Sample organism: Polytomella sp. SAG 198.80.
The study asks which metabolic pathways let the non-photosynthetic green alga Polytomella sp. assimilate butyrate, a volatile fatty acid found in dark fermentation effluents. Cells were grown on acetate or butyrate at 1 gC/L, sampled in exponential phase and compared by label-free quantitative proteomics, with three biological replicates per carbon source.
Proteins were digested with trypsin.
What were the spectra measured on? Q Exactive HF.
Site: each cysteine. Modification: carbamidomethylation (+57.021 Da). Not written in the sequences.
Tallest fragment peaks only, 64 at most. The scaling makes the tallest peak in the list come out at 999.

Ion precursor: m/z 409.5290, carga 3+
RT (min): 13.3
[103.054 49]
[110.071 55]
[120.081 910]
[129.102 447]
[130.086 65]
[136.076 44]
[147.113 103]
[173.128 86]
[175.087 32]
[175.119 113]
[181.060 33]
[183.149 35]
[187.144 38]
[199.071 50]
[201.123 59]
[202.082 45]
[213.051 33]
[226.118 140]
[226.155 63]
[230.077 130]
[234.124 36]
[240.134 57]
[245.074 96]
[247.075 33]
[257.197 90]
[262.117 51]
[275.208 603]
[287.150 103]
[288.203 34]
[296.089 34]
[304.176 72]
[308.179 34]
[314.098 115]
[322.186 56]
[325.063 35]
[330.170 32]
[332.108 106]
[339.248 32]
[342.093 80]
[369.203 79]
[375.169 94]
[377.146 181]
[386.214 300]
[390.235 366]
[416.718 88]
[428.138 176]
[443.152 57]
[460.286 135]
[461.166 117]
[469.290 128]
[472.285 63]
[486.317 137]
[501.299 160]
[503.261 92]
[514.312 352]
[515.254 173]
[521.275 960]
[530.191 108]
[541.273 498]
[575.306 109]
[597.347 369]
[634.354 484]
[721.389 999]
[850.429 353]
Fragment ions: 147.11 -> y1 +K | 275.21 -> y2 +K | 390.24 -> y3 +D | 521.28 -> y4 +M | 634.35 -> y5 +L | 721.39 -> y6 +S | 850.43 -> y7 +E | 262.12 -> b2 +FN | 377.15 -> b3 +D | 129.10 -> y1-H2O | 130.09 -> y1-NH3 | 257.20 -> y2-H2O | 503.26 -> y4-H2O | 416.72 -> y7-H2O²⁺ | 234.12 -> a2 | 173.13 -> internal-SL-CO | 201.12 -> internal-SL | 202.08 -> internal-ND-CO | 230.08 -> internal-ND | 245.07 -> internal-DE | 247.08 -> internal-MD | 314.10 -> internal-DES-H2O | 332.11 -> internal-DES | 375.17 -> internal-MDK | 120.08 -> imm(F)
Assignment: FNDESLMDKK (very high)
Elemental formula: C52H83N13O19S
Calculated monoisotopic mass: 1225.5649 Da
Mass error: +0.2 ppm
Bond coverage: 8 of 9
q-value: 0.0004
Neutral mass: 1225.565 Da
Residues the ladder does not order: F1-N2